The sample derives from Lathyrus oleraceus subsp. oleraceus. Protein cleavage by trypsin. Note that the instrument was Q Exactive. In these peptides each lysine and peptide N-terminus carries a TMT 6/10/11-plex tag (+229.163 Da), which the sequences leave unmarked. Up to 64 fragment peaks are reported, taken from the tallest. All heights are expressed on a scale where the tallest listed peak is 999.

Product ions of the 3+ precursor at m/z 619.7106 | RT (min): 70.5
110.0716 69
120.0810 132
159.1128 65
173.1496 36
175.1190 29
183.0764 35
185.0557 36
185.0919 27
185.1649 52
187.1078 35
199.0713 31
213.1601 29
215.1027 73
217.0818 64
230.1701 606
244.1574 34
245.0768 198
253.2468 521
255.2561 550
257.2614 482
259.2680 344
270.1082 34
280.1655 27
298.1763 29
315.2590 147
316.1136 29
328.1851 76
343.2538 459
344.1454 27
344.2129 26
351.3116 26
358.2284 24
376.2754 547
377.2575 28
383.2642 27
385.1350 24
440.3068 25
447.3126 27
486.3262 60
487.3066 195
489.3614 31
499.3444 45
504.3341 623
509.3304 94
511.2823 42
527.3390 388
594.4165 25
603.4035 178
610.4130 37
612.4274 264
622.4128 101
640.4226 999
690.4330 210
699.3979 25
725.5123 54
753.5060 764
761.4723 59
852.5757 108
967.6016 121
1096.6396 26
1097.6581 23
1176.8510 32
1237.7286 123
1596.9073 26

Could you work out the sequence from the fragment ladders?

The neutral mass is 1856.110 Da for the 3+ precursor at m/z 619.7106.

Here is the y series, read from the C-terminus and starting from water plus a proton (19.018):
y1 376.2754: +357.2576 = K(+229.16)
y2 504.3341: +128.0587 = Q
y3 603.4035: +99.0694 = V
y4 690.4330: +87.0295 = S
y5 761.4723: +71.0393 = A
Last y ion to whole peptide (MH+): 1095.64 = a stretch that the mass alone does not identify

b-ion series, N-terminus onward, starting at 1.007 (a proton):
b1 343.2538: +342.2465 = L/I with the terminal +229.16
b2 440.3068: +97.0530 = P
b3 527.3390: +87.0322 = S
b4 640.4226: +113.0836 = L/I
b5 753.5060: +113.0834 = L/I
b6 852.5757: +99.0697 = V
b7 967.6016: +115.0259 = D
b8 1096.6396: +129.0380 = E

The peptide that matches is LPSILVDEASVQK, with a calculated mass of 1856.102 Da. Caveat: nothing in these steps tells L from I.

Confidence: secure, 99%
What each peak is: 159.11 -> int(SV-CO), 185.09 -> int(PS), 185.16 -> int(LV-CO), 187.11 -> int(SV), 213.16 -> int(LV), 215.10 -> int(VD), 217.08 -> int(DE-CO), 230.17 -> whole tag, 244.16 -> y2-NH3 2+, 245.08 -> int(DE), 280.17 -> int(PSI-H2O), 298.18 -> int(PSI), 315.26 -> a1, 316.11 -> int(DEA), 328.19 -> int(LVD), 343.25 -> b1, 344.15 -> int(VDE), 376.28 -> y1, 440.31 -> b2, 486.33 -> y2-H2O, 487.31 -> y2-NH3, 499.34 -> a3, 504.33 -> y2, 509.33 -> b3-H2O, 527.34 -> b3, 603.40 -> y3, 612.43 -> a4, 622.41 -> b4-H2O, 640.42 -> b4, 690.43 -> y4, 725.51 -> a5, 753.51 -> b5, 761.47 -> y5, 852.58 -> b6, 967.60 -> b7, 1096.64 -> b8